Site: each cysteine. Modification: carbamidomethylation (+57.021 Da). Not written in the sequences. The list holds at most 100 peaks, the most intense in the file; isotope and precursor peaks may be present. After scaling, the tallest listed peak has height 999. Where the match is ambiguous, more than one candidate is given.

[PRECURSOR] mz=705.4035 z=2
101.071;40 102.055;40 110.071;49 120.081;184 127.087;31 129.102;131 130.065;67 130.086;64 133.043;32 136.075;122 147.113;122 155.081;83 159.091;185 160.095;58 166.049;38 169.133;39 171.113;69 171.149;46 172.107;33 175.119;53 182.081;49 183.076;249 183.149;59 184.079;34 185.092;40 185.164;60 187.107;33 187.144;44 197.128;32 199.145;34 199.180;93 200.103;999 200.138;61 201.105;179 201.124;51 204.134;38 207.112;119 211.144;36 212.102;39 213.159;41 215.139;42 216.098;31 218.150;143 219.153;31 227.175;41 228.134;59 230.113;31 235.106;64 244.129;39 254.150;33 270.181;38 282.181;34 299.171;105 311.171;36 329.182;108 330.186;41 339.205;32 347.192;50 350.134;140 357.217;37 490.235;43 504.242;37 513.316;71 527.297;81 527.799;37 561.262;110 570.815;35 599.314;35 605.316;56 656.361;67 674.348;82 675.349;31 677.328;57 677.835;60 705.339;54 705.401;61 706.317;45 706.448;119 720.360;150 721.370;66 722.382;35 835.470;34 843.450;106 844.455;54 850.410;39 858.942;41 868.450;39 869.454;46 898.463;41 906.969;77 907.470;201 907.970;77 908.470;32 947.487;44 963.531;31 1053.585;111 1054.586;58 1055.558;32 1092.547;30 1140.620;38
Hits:
1. IGVSPIGCIPIQR (tentative)
Peak assignments: imm Q at 101.071, imm C(cam) at 133.043, b2 at 171.113, y1 at 175.119, b3 at 270.181, b4-H2O at 339.205, b4 at 357.217, y4 at 513.316, y9^2+ at 527.297, y9^2+ iso1 at 527.799, y10^2+ at 570.815, prec^2+ at 705.401, y7 at 843.450, y7 iso1 at 844.455, y9 at 1053.585, y9 iso1 at 1054.586, y10 at 1140.620

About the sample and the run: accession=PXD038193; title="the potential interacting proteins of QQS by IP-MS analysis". Biological source: Arabidopsis thaliana. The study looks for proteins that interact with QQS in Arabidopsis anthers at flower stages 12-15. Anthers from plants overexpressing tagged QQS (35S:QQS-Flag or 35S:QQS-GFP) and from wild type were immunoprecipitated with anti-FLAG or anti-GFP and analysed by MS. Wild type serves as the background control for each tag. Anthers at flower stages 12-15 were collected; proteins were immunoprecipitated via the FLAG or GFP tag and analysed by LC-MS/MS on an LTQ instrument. The sample: material: anthers; time: flower stage 12-15; genotype: wild type; extract: anti-FLAG immunoprecipitation. Protease for the digest: trypsin. Measured on LTQ (HCD).